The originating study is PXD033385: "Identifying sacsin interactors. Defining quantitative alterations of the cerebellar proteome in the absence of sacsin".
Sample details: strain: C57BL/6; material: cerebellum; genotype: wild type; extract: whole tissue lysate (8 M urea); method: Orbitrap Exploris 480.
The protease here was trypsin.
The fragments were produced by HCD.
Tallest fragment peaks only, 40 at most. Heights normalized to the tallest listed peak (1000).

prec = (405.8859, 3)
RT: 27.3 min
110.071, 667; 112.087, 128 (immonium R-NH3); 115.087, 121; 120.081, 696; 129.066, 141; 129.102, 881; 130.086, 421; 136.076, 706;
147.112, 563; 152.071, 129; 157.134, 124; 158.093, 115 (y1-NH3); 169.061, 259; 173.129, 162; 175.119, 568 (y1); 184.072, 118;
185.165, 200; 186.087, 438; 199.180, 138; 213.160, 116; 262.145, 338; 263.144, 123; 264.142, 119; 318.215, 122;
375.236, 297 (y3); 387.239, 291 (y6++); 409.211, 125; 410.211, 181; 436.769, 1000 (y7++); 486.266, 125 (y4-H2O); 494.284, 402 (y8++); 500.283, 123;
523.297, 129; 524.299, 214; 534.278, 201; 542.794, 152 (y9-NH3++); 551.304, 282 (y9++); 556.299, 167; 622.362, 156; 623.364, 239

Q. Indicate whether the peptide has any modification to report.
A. No modifications to list.

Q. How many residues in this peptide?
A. Peptide length = 10 residues.

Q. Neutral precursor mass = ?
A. With 1.00728 as the proton mass, (m/z − 1.00728) × 3 = 1214.636 Da.

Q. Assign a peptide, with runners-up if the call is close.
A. NNDVRLELSR (99%)

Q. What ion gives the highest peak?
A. Peak at m/z 436.769, assigned y7++: the last 7 residues (VRLELSR), charge 2+.

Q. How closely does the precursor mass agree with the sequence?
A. Compared with the calculated m/z (405.8862), the error amounts to -0.7 ppm.

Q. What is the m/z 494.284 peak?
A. Ion: y8++. m/z: 494.284. Corresponds to the last 8 residues (DVRLELSR), charge 2+.